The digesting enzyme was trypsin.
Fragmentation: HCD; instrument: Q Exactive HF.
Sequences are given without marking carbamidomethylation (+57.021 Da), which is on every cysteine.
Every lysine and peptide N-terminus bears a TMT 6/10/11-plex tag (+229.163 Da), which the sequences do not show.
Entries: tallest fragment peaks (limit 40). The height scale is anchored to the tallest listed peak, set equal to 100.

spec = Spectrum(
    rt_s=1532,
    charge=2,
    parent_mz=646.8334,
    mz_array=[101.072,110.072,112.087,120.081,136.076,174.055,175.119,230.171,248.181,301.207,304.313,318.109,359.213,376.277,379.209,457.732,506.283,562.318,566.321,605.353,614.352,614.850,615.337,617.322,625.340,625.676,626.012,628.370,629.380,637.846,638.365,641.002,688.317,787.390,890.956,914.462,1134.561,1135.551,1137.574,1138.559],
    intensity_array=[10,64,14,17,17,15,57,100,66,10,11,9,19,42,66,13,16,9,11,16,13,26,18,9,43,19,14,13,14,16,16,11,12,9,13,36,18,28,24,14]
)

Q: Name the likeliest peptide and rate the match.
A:
1. EFVHGDFGR [0.99]

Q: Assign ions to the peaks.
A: 230.171 is tag ion; 379.209 is y3; 110.072 is immonium H; 175.119 is y1; 914.462 is b6; 359.213 is b1; 120.081 is immonium F; 506.283 is b2; 605.353 is b3; 112.087 is immonium R-NH3; 457.732 is b6²⁺; 688.317 is y6; 787.390 is y7

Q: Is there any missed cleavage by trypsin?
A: None present.

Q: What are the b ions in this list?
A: b1, b2, b3 and b6.

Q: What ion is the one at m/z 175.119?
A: m/z 175.119 is y1: the last residue (R), charge 1+.

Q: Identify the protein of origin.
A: tRNA pseudouridine(55) synthase (Pus10, A0A0G2K0U8), residues 487 to 495.